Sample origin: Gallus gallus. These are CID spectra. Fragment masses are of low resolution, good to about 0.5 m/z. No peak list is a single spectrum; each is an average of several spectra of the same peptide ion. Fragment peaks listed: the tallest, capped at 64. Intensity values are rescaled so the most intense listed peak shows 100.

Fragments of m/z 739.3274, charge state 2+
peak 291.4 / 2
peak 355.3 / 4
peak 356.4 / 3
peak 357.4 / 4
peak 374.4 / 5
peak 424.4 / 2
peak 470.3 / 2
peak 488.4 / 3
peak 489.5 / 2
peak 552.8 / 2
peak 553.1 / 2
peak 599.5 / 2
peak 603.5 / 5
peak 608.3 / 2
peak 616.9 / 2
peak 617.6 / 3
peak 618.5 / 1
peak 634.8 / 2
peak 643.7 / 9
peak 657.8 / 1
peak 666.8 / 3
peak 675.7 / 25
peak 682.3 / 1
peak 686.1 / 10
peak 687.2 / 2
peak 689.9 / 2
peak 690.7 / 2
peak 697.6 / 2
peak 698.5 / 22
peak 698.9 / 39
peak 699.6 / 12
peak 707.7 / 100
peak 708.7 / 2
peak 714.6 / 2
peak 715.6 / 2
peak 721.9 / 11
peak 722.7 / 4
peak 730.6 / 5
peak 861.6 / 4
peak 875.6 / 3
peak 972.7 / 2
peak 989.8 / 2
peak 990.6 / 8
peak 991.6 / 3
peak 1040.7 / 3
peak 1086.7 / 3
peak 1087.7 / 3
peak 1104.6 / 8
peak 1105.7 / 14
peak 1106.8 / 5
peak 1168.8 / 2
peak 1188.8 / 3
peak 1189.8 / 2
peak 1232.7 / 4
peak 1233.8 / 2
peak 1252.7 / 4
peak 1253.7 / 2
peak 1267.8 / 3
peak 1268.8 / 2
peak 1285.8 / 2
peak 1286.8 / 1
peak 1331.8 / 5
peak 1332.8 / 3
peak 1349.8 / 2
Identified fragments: 374.4 [y(3) +QVK], 489.5 [y(4) +D], 603.5 [y(5) +N], 861.6 [y(7) +EE], 990.6 [y(8) +E], 1105.7 [y(9) +D], 1252.7 [y(10) +M[Oxidation]], 1349.8 [y(11) +P], 675.7 [y(11)²⁺], 488.4 [b(4)], 875.6 [b(7) +EEE], 1104.6 [b(9) +ND], 1232.7 [b(10) +Q], 357.4 [y(3)-NH3], 714.6 [y(6)-H2O], 972.7 [y(8)-H2O], 355.3 [b(3)-H2O], 1086.7 [b(9)-H2O], 730.6 [precursor-H2O²⁺], 991.6 [y(8) M+1], 1106.8 [y(9) M+1], 1233.8 [b(10) M+1], 1253.7 [y(10) M+1]
Ranked matches:
* KPM[Oxidation]DEEENDQVK [high]
Modified residues: oxidation on M3 | Molecular formula: C59H96N16O26S | Explained intensity: 29% | Bond coverage: 9 of 11 | Protein match: Vitellogenin-2 (VTG2, P02845) | Organism: Gallus gallus